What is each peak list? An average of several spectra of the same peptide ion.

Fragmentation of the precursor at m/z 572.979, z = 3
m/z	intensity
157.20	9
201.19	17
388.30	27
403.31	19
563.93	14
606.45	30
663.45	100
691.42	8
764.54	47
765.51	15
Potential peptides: {"KVPVVVGNC(+57.02)TGFAVNR": "good"}
Modified residues: carbamidomethylation on C9
Calculated monoisotopic mass: 1715.9141 Da
Cleavages seen: 4 of 15
Stretches of unproven order: K1-C9, F12-A13, V14-R16
Peaks accounted for:
  157.20 y1-H2O
  388.30 y3
  606.45 y5
  663.45 y6
  764.54 y7
  765.51 y7 M+1

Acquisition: Sample organism: Zea mays. Fragmentation by HCD. Fragments were measured at unit resolution, so match them within 0.5 m/z.